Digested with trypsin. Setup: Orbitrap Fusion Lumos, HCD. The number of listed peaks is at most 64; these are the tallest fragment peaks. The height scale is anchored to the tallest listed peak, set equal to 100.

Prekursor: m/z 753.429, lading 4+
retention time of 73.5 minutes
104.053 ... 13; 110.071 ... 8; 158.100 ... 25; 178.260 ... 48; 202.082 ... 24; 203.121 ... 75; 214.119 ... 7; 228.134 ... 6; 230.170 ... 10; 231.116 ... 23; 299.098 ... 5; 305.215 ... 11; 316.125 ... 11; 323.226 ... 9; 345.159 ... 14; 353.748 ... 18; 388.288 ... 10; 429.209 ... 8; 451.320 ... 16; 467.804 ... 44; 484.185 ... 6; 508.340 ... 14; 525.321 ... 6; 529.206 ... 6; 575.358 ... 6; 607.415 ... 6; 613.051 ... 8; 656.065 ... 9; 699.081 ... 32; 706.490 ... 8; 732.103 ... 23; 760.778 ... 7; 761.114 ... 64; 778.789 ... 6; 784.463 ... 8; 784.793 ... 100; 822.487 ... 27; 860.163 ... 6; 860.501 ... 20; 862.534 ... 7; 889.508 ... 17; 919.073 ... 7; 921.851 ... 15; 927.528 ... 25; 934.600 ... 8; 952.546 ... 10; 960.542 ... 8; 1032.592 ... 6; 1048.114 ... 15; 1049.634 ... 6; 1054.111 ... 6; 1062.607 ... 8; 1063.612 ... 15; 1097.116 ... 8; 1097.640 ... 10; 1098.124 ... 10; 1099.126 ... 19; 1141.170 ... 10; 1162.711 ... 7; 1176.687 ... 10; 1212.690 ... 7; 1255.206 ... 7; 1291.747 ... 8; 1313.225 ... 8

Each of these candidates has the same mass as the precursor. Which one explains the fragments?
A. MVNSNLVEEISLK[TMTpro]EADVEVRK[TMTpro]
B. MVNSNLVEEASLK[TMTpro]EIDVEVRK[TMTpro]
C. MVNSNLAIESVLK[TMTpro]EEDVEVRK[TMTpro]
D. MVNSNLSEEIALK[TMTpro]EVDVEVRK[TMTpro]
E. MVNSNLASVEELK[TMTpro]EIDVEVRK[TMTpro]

Answer: E
Count of matched b and y ions: 17 for A, 23 for B, 19 for C, 17 for D and 29 for E.

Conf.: 90%
Fragment matches: 104.053 is immonium M; 202.082 is NS internal; 203.121 is a_2; 214.119 is VN internal; 228.134 is NL internal; 231.116 is b_2; 305.215 is cleaved tag; 316.125 is NSN internal; 345.159 is b_3; 353.748 is y_3++; 429.209 is NSNL internal; 451.320 is y_1; 467.804 is y_5++; 525.321 is y_6++; 529.206 is b_5-NH3; 575.358 is y_9+++; 607.415 is y_2; 613.051 is y_10+++; 656.065 is y_11+++; 699.081 is y_12+++; 706.490 is y_3; 732.103 is y_13+++; 761.114 is y_14+++; 784.793 is y_15+++; 822.487 is y_16+++; 860.501 is y_17+++; 862.534 is y_9++; 889.508 is y_18+++; 919.073 is y_10++; 927.528 is y_19+++; 934.600 is y_5; 960.542 is y_20+++; 1032.592 is y_6-NH3; 1048.114 is y_12++; 1049.634 is y_6; 1141.170 is y_14++; 1162.711 is y_7; 1176.687 is y_15++; 1291.747 is y_8